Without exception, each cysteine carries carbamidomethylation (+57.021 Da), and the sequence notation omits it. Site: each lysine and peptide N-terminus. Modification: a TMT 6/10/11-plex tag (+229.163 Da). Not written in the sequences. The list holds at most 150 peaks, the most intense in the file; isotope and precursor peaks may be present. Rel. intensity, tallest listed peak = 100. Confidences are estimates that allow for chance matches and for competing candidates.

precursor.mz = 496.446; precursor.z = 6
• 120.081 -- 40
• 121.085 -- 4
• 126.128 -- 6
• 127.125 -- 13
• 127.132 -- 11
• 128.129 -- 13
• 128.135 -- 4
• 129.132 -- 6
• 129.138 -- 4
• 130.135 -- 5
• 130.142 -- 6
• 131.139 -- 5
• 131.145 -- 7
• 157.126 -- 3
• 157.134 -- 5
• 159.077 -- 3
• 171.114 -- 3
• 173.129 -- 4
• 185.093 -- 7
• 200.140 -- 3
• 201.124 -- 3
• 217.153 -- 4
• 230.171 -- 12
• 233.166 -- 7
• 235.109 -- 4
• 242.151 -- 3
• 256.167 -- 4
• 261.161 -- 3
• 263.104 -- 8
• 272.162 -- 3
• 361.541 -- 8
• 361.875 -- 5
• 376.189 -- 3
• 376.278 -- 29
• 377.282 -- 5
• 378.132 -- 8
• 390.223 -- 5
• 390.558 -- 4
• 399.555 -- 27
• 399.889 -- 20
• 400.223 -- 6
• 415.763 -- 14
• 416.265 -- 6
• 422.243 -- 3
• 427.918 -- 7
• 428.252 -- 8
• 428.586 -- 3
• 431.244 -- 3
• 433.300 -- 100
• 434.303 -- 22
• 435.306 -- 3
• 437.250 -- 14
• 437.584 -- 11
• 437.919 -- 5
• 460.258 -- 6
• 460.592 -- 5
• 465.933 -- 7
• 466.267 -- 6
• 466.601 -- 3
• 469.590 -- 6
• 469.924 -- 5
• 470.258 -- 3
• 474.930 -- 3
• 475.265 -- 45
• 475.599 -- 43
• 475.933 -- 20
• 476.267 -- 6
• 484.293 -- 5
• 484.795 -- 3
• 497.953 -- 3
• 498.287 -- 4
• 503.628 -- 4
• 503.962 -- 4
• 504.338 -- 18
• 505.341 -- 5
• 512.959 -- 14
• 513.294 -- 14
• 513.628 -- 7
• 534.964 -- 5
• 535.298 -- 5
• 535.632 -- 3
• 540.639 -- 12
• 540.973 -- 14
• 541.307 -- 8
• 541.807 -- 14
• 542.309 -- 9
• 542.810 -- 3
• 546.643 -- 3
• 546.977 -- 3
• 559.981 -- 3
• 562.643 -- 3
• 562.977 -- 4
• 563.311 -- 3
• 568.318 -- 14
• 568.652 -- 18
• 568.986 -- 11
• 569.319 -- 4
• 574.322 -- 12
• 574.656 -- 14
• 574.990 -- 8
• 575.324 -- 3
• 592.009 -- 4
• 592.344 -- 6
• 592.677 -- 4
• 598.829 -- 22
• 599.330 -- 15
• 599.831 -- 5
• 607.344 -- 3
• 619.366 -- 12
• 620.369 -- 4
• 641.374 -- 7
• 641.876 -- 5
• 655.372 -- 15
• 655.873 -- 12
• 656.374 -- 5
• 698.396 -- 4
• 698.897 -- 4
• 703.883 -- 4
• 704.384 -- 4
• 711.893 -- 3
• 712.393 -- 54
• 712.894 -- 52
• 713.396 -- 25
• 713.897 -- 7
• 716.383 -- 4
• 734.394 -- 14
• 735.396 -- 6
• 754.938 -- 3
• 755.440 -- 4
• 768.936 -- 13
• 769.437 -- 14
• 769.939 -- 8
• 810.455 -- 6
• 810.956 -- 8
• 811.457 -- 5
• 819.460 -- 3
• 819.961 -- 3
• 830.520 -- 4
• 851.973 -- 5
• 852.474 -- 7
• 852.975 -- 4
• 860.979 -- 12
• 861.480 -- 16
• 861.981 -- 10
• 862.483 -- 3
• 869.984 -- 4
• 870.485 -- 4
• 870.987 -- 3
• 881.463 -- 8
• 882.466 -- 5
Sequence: QKDHDNLNITTVAALFDDAGK - confident, 99%
Molecular formula: C122[13C]12H216N31[15N]3O41
Cleavages seen: 15 of 20
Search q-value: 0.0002
Source protein: Peptidoglycan-binding LysM (Dhaf_2242, B8FSR2)
Location: 158-178
Marked peaks:
120.081: imm. F
121.085: imm. F M+1
126.128: reporter ion
127.125: reporter ion
127.132: reporter ion
128.129: reporter ion
128.135: reporter ion
129.132: reporter ion
129.138: reporter ion
130.135: reporter ion
130.142: reporter ion
131.139: reporter ion
131.145: reporter ion
171.114: int VA
173.129: int TV-CO
201.124: int TV
217.153: y(2)++
230.171: tag ion
233.166: int LF-CO
235.109: int FD-CO
242.151: int VAA
256.167: int AAL
261.161: int LF
263.104: int FD
272.162: int TVA
361.541: b(5)+++
361.875: b(5)+++ M+1
376.189: int LFD
376.278: y(1)+
377.282: y(1)+ M+1
378.132: int FDD
399.555: b(6)+++
399.889: b(6)+++ M+1
400.223: b(6)+++ M+2
415.763: b(3)++
416.265: b(3)++ M+1
433.300: y(2)+
434.303: y(2)+ M+1
435.306: y(2)+ M+2
437.250: b(7)+++
437.584: b(7)+++ M+1
437.919: b(7)+++ M+2
475.265: b(8)+++
475.599: b(8)+++ M+1
475.933: b(8)+++ M+2
476.267: b(8)+++ M+3
484.293: b(4)++
484.795: b(4)++ M+1
504.338: y(3)+
505.341: y(3)+ M+1
512.959: b(9)+++
513.294: b(9)+++ M+1
513.628: b(9)+++ M+2
541.807: b(5)++
542.309: b(5)++ M+1
542.810: b(5)++ M+2
546.643: b(10)+++
546.977: b(10)+++ M+1
598.829: b(6)++
599.330: b(6)++ M+1
599.831: b(6)++ M+2
619.366: y(4)+
620.369: y(4)+ M+1
655.372: b(7)++
655.873: b(7)++ M+1
656.374: b(7)++ M+2
698.396: b(15)+++
703.883: b(8)-NH3++
704.384: b(8)-NH3++ M+1
712.393: b(8)++
712.894: b(8)++ M+1
713.396: b(8)++ M+2
713.897: b(8)++ M+3
716.383: y(5)-H2O+
734.394: y(5)+
735.396: y(5)+ M+1
768.936: b(9)++
769.437: b(9)++ M+1
769.939: b(9)++ M+2
810.455: b(10)-H2O++
810.956: b(10)-H2O++ M+1
811.457: b(10)-H2O++ M+2
819.460: b(10)++
819.961: b(10)++ M+1
830.520: b(3)+
860.979: b(11)-H2O++
861.480: b(11)-H2O++ M+1
861.981: b(11)-H2O++ M+2
862.483: b(11)-H2O++ M+3
869.984: b(11)++
870.485: b(11)++ M+1
870.987: b(11)++ M+2
881.463: y(6)+
882.466: y(6)+ M+1

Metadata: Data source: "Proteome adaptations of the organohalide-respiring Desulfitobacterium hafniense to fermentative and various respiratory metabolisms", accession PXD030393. Origin (species): Desulfitobacterium hafniense DCB-2. Conditions of this sample: strain: DCB-2; material: cells; extract: OFF-Gel peptide fraction; fraction: 02. Proteolysis was carried out with trypsin. Acquisition: HCD on Orbitrap Fusion Lumos.